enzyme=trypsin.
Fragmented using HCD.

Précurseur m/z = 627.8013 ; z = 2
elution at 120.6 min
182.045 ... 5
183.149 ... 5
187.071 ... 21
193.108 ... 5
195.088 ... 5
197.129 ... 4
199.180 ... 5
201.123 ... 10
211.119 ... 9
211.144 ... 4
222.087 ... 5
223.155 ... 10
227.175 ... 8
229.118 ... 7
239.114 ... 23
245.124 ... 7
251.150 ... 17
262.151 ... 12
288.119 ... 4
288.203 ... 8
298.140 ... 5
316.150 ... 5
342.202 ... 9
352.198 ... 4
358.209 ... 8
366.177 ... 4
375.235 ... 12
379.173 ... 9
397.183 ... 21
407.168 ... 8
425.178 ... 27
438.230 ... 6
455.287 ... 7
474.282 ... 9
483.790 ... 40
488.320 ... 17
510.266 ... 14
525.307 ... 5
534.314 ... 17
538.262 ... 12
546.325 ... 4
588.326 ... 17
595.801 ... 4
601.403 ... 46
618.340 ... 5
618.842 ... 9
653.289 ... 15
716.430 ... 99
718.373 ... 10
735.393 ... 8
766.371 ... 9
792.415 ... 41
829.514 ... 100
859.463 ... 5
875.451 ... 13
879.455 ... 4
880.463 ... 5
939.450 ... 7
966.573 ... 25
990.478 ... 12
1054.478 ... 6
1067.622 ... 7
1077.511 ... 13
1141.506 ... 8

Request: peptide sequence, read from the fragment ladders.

The neutral mass calculated from the precursor m/z 627.8013 and charge 2+ is 1253.588 Da.

Take water plus a proton (19.018) as the start and read the y series from the C-terminus:
y2 288.203: +269.185 = a gap that could be L/I + R
y3 474.282: +186.079 = W
y4 588.326: +114.044 = N
y5 735.393: +147.067 = F
y6 792.415: +57.022 = G
y7 939.450: +147.035 = M(+15.99)
y8 1054.478: +115.028 = D
y9 1141.506: +87.028 = S
Delta mass, final y ion to intact peptide (MH+): 113.09 = L/I

b ions: N-terminus first, starting mass one proton (1.007):
b2 201.123: +200.116 = a gap that could be L/I + S, or T + V
b3 316.150: +115.027 = D

That gives LSDM[+15.9949]GFNW<gap 269.185>; these steps do not settle the rest. L is written for L/I.

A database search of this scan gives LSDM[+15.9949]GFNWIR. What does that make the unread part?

The gap of 269.185 is IR, calculated 269.185.
Whole peptide: calculated 1253.586 Da, measured 1253.588.

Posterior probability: 99%
Interpreted peaks: {"b2": 201.123, "y2": 288.203, "b3-H2O": 298.140, "b3": 316.150, "y3": 474.282, "y4": 588.326, "precursor-CH4SO^2": 595.801, "y5-NH3": 718.373, "y5": 735.393, "y6": 792.415, "y7-CH4SO": 875.451, "y7": 939.450, "y8-CH4SO": 990.478, "y8": 1054.478, "y9-CH4SO": 1077.511, "y9": 1141.506}